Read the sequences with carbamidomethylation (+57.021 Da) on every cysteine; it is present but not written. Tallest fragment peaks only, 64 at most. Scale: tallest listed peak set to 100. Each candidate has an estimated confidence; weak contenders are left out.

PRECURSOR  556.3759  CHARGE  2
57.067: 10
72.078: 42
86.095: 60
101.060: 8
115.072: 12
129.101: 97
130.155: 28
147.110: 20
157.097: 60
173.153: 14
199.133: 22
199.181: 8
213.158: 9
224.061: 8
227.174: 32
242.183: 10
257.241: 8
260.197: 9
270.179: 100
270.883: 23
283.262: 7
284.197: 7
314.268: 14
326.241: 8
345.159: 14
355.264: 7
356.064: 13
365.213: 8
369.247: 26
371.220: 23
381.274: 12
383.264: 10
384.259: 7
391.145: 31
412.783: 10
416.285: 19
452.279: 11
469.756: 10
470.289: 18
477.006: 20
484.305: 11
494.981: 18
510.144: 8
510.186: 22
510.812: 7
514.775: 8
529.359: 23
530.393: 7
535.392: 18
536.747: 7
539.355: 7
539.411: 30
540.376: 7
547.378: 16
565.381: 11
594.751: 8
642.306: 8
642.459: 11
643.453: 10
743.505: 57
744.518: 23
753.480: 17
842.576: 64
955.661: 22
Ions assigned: y2 260.20, y4 416.29, y6 642.46, y7 743.51, y8 842.58, y9 955.66, b1 157.10, b2 270.18, b3 369.25, b4 470.29, b7 753.48, y8-18^2 412.78, b4-18 452.28, b5-18 565.38, a1 129.10, a2 242.18, p-18^2 547.38, LL-28 internal 199.18, LV internal 213.16, LL internal 227.17, LLG internal 284.20, LLGV internal 383.26, immonium V 72.08, immonium L/I 86.10
Leading candidate: [+43.0058]-ILVTLLGVLK
Match confidence: uncertain, 45%
Next best: [+43.0058]-ILVTLIGVLK (uncertain, 45%)
Mass alone cannot separate the I and L versions.
Neutral mass: 1110.737 Da

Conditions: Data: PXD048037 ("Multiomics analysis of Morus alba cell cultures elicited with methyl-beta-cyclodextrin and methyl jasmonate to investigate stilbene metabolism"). Species of origin: Morus alba. Recorded for this sample: material: suspension culture cells; extract: total protein, phenol extraction, tryptic digest; time: 72 h. For digestion, trypsin was used. Peptides were fragmented with CID and the spectra were recorded on 6550 iFunnel Q-TOF LC/MS.